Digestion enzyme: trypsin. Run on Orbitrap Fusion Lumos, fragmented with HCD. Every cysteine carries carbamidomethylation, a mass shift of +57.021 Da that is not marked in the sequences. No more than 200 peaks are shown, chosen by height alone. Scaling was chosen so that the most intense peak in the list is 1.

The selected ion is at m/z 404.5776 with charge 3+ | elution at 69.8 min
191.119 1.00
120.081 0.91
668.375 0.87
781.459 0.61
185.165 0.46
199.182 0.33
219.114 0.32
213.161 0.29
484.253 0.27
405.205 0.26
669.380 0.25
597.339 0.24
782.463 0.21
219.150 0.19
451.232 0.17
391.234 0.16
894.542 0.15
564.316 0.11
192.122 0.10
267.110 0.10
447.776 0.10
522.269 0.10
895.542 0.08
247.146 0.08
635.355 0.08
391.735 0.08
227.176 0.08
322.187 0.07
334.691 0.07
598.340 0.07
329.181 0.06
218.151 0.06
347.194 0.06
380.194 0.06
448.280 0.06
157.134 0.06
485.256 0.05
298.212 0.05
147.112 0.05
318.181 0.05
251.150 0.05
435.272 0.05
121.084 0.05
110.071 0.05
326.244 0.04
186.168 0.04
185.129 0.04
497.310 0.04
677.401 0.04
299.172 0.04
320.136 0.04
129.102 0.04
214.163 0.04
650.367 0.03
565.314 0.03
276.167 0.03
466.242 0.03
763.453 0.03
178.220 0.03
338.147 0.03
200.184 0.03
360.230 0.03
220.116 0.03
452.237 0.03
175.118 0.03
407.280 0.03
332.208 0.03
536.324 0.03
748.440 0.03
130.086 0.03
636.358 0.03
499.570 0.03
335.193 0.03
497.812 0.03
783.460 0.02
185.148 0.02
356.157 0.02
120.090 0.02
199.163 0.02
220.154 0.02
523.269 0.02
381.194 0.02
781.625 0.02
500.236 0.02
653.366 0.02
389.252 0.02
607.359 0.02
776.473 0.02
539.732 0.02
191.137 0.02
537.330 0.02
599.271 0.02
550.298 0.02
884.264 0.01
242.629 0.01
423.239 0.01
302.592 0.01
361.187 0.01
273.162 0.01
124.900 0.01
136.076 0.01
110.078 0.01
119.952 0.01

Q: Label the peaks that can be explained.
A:
147.112 y1 +K
218.151 y2 +A
347.194 y3 +E
484.253 y4 +H
242.629 y4²⁺
597.339 y5 +L
299.172 y5²⁺
668.375 y6 +A
334.691 y6²⁺
781.459 y7 +I
391.234 y7²⁺
894.542 y8 +L
447.776 y8²⁺
497.310 y9²⁺ +V
219.114 b2 +AF
318.181 b3 +V
129.102 y1-H2O
130.086 y1-NH3
329.181 y3-H2O
466.242 y4-H2O
650.367 y6-H2O
763.453 y7-H2O
191.119 a2
157.134 int(IA-CO)
185.129 int(IA)
185.165 int(VL-CO)
199.182 int(LI-CO)
213.161 int(VL)
219.150 int(FV-CO)
227.176 int(LI)
247.146 int(FV)
251.150 int(LH)
267.110 int(HE)
298.212 int(LIA)
320.136 int(HEA-H2O)
322.187 int(ALH)
326.244 int(VLI)
338.147 int(HEA)
360.230 int(FVL)
380.194 int(LHE)
435.272 int(IALH)
451.232 int(ALHE)
110.071 imm. H
120.081 imm. F
121.084 imm. F+i
186.168 int(VL-CO)+i
192.122 a2+i
200.184 int(LI-CO)+i
214.163 int(VL)+i
220.116 b2+i
220.154 int(FV-CO)+i
335.193 y6²⁺+i
381.194 int(LHE)+i
391.735 y7²⁺+i
448.280 y8²⁺+i
452.237 int(ALHE)+i
485.256 y4+i
497.812 y9²⁺+i
598.340 y5+i
669.380 y6+i
782.463 y7+i
783.460 y7+2i
895.542 y8+i

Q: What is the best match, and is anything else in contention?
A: AFVLIALHEAK
Confidence: near certain, 99%

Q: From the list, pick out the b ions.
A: b2 and b3.

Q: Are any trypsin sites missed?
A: Count: 0.